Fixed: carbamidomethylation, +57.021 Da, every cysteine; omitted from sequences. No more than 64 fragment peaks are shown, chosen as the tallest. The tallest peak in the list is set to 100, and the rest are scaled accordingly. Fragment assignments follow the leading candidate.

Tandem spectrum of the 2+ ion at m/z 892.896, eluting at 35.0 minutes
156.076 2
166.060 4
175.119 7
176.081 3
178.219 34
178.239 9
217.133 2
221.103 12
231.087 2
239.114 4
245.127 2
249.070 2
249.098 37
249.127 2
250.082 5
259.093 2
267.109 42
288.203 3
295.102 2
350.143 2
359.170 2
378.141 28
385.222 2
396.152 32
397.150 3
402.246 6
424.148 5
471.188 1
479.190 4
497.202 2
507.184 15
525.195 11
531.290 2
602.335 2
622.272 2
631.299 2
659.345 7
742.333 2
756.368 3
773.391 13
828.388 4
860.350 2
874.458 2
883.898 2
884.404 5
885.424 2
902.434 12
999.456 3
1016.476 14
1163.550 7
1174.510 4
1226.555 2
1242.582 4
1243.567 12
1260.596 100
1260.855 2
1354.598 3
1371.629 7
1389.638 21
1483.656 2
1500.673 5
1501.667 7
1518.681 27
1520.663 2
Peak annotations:
mz,ion
1260.596,y11+
267.109,b2+
249.098,b2-H2O+
396.152,b3+
378.141,b3-H2O+
1518.681,y13+
1389.638,y12+
507.184,b4-H2O+
1016.476,y9+
773.391,y7+
902.434,y8+
1243.567,y11-NH3+
525.195,b4+
1163.550,y10+
1371.629,y12-H2O+
659.345,y6+
175.119,y1+
1501.667,y13-NH3+
402.246,y3+
1500.673,y13-H2O+
239.114,a2+
1242.582,y11-H2O+
999.456,y9-NH3+
756.368,y7-NH3+
288.203,y2+
531.290,y4+
359.170,internal PFN
217.133,internal PF-CO
497.202,a4+
259.093,internal EE
385.222,y3-NH3+
245.127,internal PF
883.898,precursor-H2O++
Matches:
1) EHEEPFNENGAENIR: high
Mods: none; Molecular formula: C74H109N23O29; Calculated monoisotopic mass: 1783.7762 Da; Bond coverage: 12 of 14; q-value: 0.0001; Residues whose order the peaks leave open: E1-H2, G10-A11

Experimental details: Sample from Arabidopsis thaliana. Experimental condition: strain: Col-0; method: IP-MS, 140 min gradient, Orbitrap. The peptides come from proteins digested with trypsin. The fragmentation method was HCD.